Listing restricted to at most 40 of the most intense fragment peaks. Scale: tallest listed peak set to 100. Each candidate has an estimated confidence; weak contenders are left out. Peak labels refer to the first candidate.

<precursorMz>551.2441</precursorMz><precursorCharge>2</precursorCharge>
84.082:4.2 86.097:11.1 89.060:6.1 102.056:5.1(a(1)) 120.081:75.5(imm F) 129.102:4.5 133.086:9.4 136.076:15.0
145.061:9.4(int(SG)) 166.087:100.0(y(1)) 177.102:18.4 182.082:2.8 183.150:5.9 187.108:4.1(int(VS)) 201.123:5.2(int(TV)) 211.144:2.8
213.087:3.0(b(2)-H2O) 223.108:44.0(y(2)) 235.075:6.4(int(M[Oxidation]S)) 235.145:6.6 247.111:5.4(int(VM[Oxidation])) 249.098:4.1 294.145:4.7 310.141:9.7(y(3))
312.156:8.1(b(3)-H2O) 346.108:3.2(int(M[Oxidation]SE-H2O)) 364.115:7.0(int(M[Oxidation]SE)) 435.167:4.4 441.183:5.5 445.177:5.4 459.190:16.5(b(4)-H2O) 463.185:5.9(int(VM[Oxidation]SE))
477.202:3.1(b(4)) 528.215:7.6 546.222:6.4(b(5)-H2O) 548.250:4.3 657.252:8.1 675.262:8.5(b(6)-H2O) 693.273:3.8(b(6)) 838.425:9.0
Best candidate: ETVM[Oxidation]SEVSGF
Chance of being right: 0.99
PTMs: oxidation on M4
Monoisotopic mass: 1100.4696 Da
Explained intensity: 70%
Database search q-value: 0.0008
Source protein: Bystin (BYSL, Q13895)
Protein's organism: Homo sapiens

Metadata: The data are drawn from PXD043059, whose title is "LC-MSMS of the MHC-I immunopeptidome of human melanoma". This sample is of Homo sapiens origin. Conditions of this sample: extract: MHC class I immunoprecipitated peptides. The peptides were measured without protease digestion. MS/MS acquired on orbitrap.